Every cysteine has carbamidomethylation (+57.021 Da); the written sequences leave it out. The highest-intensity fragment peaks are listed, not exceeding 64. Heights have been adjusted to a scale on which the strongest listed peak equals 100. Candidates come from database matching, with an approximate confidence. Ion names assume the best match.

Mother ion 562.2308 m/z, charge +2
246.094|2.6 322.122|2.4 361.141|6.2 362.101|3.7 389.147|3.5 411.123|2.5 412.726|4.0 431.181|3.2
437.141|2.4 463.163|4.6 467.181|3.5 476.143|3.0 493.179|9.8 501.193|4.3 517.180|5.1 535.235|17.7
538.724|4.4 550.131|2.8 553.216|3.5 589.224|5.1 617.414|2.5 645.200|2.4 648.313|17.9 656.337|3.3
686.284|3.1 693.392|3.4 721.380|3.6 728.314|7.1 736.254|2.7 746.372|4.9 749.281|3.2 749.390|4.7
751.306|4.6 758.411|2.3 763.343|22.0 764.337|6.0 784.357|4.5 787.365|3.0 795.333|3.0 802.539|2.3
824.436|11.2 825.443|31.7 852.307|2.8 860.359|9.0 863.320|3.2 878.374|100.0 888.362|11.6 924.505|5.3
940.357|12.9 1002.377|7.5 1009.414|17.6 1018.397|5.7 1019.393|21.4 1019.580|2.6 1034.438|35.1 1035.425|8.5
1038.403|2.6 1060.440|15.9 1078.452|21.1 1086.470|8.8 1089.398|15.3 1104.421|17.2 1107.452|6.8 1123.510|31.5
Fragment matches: 535.235 y5, 648.313 y6 +L, 763.343 y7 +D, 878.374 y8 +D, 1009.414 y9 +M, 246.094 b2 +NM, 476.143 b4 +DD, 589.224 b5 +L, 860.359 y8-H2O, 431.181 y8-NH3++, 553.216 precursor-H2O++, 362.101 internal MDD
Sequences that fit:
  NMDDLCGGNK, 99%
Modifications: only the fixed ones
Elemental formula: C42H70N14O18S2
Theoretical neutral mass: 1122.4434 Da
Matched intensity: 34%
Order not shown by the fragments: C6-K10

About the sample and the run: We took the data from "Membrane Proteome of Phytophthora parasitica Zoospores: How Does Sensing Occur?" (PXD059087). Taxon: Phytophthora nicotianae. Recorded for this sample: material: zoospore flagella membrane fraction; time: zoospore stage; medium: V8 liquid medium, then 2% water agar for 7 days, zoospores released in water; extract: membrane-enriched (Mem-PER), SDS-PAGE gel band in-gel tryptic digest. Digestion of the proteins employed trypsin. The measurements were made on timsTOF Pro.